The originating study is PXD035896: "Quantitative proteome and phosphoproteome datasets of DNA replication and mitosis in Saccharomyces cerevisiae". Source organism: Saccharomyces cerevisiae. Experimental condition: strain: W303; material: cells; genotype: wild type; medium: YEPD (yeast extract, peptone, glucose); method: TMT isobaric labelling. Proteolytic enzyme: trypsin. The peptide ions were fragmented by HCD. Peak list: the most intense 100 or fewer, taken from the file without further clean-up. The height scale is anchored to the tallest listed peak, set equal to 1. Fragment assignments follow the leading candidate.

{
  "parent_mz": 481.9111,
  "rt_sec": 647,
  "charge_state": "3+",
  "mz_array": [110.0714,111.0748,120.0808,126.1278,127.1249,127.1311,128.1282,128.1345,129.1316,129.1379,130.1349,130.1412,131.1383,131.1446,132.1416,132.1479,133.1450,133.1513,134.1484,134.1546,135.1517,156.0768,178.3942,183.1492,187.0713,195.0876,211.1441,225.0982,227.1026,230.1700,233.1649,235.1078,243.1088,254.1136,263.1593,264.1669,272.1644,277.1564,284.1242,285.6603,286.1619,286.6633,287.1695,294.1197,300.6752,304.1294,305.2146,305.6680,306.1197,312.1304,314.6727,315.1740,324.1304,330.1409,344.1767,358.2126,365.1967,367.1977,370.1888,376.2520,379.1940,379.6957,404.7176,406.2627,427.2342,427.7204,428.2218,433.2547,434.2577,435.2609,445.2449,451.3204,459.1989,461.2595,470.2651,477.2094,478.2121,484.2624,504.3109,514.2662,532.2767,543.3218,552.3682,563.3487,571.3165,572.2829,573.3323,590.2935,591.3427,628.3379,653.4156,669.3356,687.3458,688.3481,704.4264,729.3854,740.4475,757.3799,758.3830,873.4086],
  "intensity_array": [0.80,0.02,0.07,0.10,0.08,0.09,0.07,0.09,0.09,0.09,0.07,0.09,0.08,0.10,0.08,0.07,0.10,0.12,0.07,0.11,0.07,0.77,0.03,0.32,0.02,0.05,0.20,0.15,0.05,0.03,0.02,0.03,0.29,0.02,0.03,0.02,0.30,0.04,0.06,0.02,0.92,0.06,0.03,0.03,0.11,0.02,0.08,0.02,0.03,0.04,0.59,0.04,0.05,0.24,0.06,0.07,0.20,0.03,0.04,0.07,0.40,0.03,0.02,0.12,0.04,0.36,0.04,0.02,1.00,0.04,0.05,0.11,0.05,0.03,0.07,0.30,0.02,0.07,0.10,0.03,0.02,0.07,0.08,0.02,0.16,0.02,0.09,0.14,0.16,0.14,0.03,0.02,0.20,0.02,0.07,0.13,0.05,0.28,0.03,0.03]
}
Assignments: 434.26: b1, 286.16: b2(2+), 110.07: H immonium, 156.08: y1, 314.67: b3(2+), 379.19: b4(2+), 427.72: b5(2+), 183.15: internal PL-CO, 477.21: y4, 243.11: y2, 757.38: b4, 330.14: y3, 687.35: y6, 211.14: internal PL, 571.32: b2, 225.10: y2-H2O, 628.34: b3, 590.29: y5, 729.39: a4, 406.26: a1, 133.15: tag reporter, 134.15: tag reporter, 126.13: tag reporter, 131.14: tag reporter, 133.15: tag reporter, 128.13: tag reporter, 127.13: tag reporter, 130.14: tag reporter, 129.14: tag reporter, 129.13: tag reporter, 305.21: tag ion, 132.14: tag reporter, 131.14: tag reporter, 127.12: tag reporter, 128.13: tag reporter, 135.15: tag reporter, 132.15: tag reporter, 484.26: b6(2+), 134.15: tag reporter, 358.21: internal PLF, 120.08: F immonium, 543.32: a2, 130.13: tag reporter, 284.12: internal GEP, 344.18: y6(2+), 286.66: b2(2+)+i, 459.20: y4-H2O, 227.10: internal EP, 324.13: internal HGE, 445.24: internal PLFS, 195.09: internal HG, 428.22: b5(2+)+i, 312.13: y3-H2O, 277.16: b2-H2O(2+), 370.19: b4-H2O(2+), 435.26: b1+i, 315.17: b3(2+)+i, 306.12: internal HGE-H2O, 379.70: b4(2+)+i, 758.38: b4+i, 873.41: y8, 235.11: internal FS, 478.21: y4+i, 688.35: y6+i, 305.67: b3-H2O(2+), 669.34: y6-H2O, 187.07: internal GE, 532.28: internal PLFSS, 572.28: y5-H2O, 111.07: H immonium+i
Best match: (+304.21)-EHGEPLFSSH
Match probability: 99%
Chemical formula: C58[13C]7H95N15[15N]2O20
Precursor mass error: -0.0 ppm
Cleavages seen: 9 of 9
Protein: Fructose-bisphosphate aldolase (FBA1, P14540)
Residues: 133-142
Species: Saccharomyces cerevisiae
Peptide ends: one end was not made by the enzyme